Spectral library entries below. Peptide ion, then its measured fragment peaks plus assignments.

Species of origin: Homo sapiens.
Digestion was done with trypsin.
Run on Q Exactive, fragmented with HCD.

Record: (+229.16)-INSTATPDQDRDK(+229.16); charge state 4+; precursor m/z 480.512
1117.527;5.9
963.539;5.4
948.450;5.8
945.439;12.0
804.428;5.4
733.366;8.9
716.412;22.9 "b5"
688.420;5.2 "a5"
659.392;9.4
645.377;31.2 "b4"
637.830;24.1 "y9^2+"
630.376;6.5 "y3-NH3"
628.825;19.3 "y9-H2O^2+"
627.366;34.0 "b4-H2O"
617.381;11.5 "a4"
609.355;6.5
607.304;5.2
605.858;12.4
602.310;15.4 "y8^2+"
601.350;8.4
580.298;15.0
562.341;9.0
556.324;9.3
551.788;100.0 "y7^2+"
544.329;30.3 "b3"
543.275;13.8 "y7-NH3^2+"
533.231;5.5
526.319;30.2 "b3-H2O"
516.333;17.6 "a3"
503.262;43.7 "y6^2+"
491.303;22.4 "y2"
457.297;61.5 "b2"
456.172;5.5 "internal-PDQD"
445.748;63.0 "y5^2+"
437.238;6.3 "y5-NH3^2+"
436.741;6.4 "y5-H2O^2+"
429.302;9.3 "a2"
376.275;47.9 "y1"
368.194;7.6 "y7^3+"
360.281;9.7
343.254;52.1 "b1"
330.200;11.3
324.205;31.2 "y3^2+"
315.259;20.4 "a1"
305.181;19.3
300.189;9.1
298.161;7.0
296.668;12.6
296.177;10.2
291.676;6.7
291.184;7.5
282.671;11.8
248.180;54.9
231.097;7.0
230.170;89.9 "whole tag"
213.160;5.3
213.087;8.1 "internal-PD"
203.103;8.9
188.160;6.3
185.165;7.0
185.092;8.9 "internal-PD-CO"
175.119;16.3
173.092;6.0 "internal-TA"
125.071;7.7
Posterior probability: 99%

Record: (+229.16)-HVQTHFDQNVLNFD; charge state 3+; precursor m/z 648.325
1094.558;7.0 "b7"
979.531;7.4 "b6"
832.463;22.4 "b5"
814.451;4.3 "b5-H2O"
804.468;8.6 "a5"
718.368;17.0 "b10^2+"
709.856;4.0 "b10-NH3^2+"
704.370;9.2
695.861;5.4
695.405;32.2 "b4"
677.392;12.8 "b4-H2O"
668.833;100.0 "b9^2+"
668.334;3.9
667.411;4.4 "a4"
660.321;19.5 "b9-NH3^2+"
659.825;6.2 "b9-H2O^2+"
654.836;21.1
651.377;4.4
646.322;20.9
630.402;6.8
611.811;58.2 "b8^2+"
611.317;7.2
597.814;15.4
594.356;30.0 "b3"
556.296;25.9
547.782;83.3 "b7^2+"
547.286;5.8
543.371;14.7
515.374;6.1
505.204;5.2 "internal-FDQN"
490.269;18.6 "b6^2+"
476.273;6.1
466.297;21.5 "b2"
440.549;4.0
430.285;24.2
416.735;38.1 "b5^2+"
407.729;9.9 "b5-H2O^2+"
402.737;30.4
394.721;4.1
393.732;13.1
376.275;6.4
367.229;20.6 "b1"
365.523;6.3
361.102;4.0
358.135;4.0 "internal-DQN"
343.254;24.0
339.233;6.1 "a1"
339.200;4.9 "b4-H2O^2+"
339.166;5.3
330.181;3.9
315.259;11.9
285.134;4.1 "internal-HF"
281.113;25.0 "y2"
263.103;6.0 "y2-H2O"
262.118;8.2 "internal-NF"
248.180;5.6
245.092;4.3
244.093;4.9 "internal-DQ"
234.123;25.9 "internal-NF-CO"
230.170;41.6 "whole tag"
228.134;6.3 "internal-VQ"
217.097;7.4
176.159;4.6
120.081;98.3 "F immonium"
Posterior probability: 99%